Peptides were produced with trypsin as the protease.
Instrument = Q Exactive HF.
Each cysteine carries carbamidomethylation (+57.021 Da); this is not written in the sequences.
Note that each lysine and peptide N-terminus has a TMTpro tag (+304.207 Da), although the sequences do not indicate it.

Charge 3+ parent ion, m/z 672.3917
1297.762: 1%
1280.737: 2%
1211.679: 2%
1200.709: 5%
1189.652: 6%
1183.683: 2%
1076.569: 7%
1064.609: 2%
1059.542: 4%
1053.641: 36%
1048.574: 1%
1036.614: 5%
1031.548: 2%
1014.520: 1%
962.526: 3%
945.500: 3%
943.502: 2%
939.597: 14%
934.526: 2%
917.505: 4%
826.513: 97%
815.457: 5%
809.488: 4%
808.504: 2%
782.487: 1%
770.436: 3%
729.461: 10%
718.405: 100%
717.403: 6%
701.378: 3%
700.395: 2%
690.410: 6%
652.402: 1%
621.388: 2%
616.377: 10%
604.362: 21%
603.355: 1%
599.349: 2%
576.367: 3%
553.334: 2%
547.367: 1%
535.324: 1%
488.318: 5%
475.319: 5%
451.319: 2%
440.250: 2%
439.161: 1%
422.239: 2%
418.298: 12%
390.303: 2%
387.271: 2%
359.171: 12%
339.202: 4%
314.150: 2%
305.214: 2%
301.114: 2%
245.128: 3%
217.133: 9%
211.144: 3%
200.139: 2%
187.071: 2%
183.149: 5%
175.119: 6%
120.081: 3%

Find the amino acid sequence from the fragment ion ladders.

Precursor m/z 672.3917 at 3+ works out to 2014.153 Da neutral mass.

From a start of water plus a proton (19.018), the y ions read from the C-terminal end:
y1 175.119: +156.101 = R
y3 387.271: +212.152 = a mass that would fit L/I + V
y4 488.318: +101.047 = T
y5 616.377: +128.059 = Q
y6 729.461: +113.084 = L/I
y7 826.513: +97.052 = P
y8 939.597: +113.084 = L/I
y9 1053.641: +114.044 = N
y10 1200.709: +147.068 = F
y11 1297.762: +97.053 = P
The gap from the last y ion to the whole peptide (MH+) is 717.40, which corresponds to an unread stretch

b series from the N-terminal end, starting value H+ (1.007):
b1 418.298: +417.291 = L/I with the terminal +304.21
b2 475.319: +57.021 = G
b3 604.362: +129.043 = E
b4 718.405: +114.043 = N
b5 815.457: +97.052 = P
b6 962.526: +147.069 = F
b7 1076.569: +114.043 = N
b8 1189.652: +113.083 = L/I

Result: LGENPFNLPLQT{212.152}R, incomplete where a mass is shown. Each L may be isoleucine.

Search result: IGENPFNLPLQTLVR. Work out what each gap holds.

Gap 212.152 -> LV (212.152)
Calculated mass 2014.154 Da; observed 2014.153 Da.

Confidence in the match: 0.99
Ion assignments:
175.119  y1+
387.271  y3+
488.318  y4+
616.377  y5+
729.461  y6+
826.513  y7+
939.597  y8+
1053.641  y9+
1200.709  y10+
1297.762  y11+
418.298  b1+
475.319  b2+
604.362  b3+
718.405  b4+
815.457  b5+
962.526  b6+
1076.569  b7+
1189.652  b8+
599.349  y5-NH3+
808.504  y7-H2O+
809.488  y7-NH3+
1036.614  y9-NH3+
1183.683  y10-NH3+
1280.737  y11-NH3+
700.395  b4-H2O+
701.378  b4-NH3+
945.500  b6-NH3+
1059.542  b7-NH3+
390.303  a1+
576.367  a3+
690.410  a4+
934.526  a6+
1048.574  a7+
183.149  internal-LP-CO
187.071  internal-GE
211.144  internal-LP
217.133  internal-PF-CO
245.128  internal-PF
301.114  internal-GEN
339.202  internal-PLQ
359.171  internal-NPF
440.250  internal-PLQT
553.334  internal-PLQTL
652.402  internal-PLQTLV
120.081  imm(F)
305.214  intact tag